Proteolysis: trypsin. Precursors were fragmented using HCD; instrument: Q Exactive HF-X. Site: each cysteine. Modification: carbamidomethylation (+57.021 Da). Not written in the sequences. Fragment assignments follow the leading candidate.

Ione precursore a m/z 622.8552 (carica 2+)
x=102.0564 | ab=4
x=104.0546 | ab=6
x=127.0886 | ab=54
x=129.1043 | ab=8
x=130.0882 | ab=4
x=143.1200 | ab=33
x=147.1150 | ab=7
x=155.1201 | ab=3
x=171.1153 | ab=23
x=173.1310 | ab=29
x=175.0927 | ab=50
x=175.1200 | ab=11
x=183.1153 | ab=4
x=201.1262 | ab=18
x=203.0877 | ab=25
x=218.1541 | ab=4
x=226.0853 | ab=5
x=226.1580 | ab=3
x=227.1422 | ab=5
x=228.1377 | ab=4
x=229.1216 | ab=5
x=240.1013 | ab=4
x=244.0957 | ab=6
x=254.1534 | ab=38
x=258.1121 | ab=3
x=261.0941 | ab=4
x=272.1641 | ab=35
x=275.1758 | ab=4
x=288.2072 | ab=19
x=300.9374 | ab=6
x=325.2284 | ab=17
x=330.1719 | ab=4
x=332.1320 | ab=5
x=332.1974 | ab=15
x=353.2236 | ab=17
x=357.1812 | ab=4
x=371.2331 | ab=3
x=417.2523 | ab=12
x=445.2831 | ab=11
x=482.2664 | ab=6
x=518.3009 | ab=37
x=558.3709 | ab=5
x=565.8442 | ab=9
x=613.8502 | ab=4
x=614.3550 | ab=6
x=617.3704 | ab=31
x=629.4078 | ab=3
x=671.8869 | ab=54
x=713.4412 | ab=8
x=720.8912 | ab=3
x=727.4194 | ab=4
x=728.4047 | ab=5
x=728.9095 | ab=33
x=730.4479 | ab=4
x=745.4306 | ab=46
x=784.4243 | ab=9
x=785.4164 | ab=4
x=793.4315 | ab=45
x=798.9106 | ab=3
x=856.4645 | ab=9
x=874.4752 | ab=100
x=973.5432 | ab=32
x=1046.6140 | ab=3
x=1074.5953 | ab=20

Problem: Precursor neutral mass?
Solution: 1243.696 Da; that is (m/z − 1.00728) times 2.

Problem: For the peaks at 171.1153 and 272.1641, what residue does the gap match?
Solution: With a residue mass of 101.0477, threonine (T) matches the gap of 101.0488.

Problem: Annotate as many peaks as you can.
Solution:
  102.0564 E immonium
  143.1200 a2
  171.1153 b2
  173.1310 int(TV-CO)
  175.1200 y1
  183.1153 int(TV-H2O)
  201.1262 int(TV)
  228.1377 int(QV)
  229.1216 int(VE)
  240.1013 int(EQ-H2O)
  254.1534 b3-H2O
  258.1121 int(EQ)
  272.1641 b3
  288.2072 y2
  330.1719 int(TVE)
  353.2236 b4-H2O
  357.1812 int(VEQ)
  371.2331 b4
  417.2523 y3
  482.2664 b5-H2O
  518.3009 y4
  613.8502 parent-H2O++
  614.3550 parent-H2O++ isotope
  617.3704 y5
  727.4194 y6-H2O
  728.4047 y6-NH3
  745.4306 y6
  856.4645 y7-H2O
  874.4752 y7
  973.5432 y8
  1074.5953 y9

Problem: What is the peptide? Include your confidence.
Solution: GLTVEQVTELR - 99%

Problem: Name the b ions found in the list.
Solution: b2, b3 and b4.

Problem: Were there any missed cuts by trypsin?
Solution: It has none.

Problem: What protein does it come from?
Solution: Large ribosomal subunit protein uL10 (rplJ, A0A1D2L463, Brochothrix thermosphacta), residues 34 to 44.

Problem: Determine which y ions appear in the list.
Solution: y1, y2, y3, y4, y5, y6, y7, y8 and y9.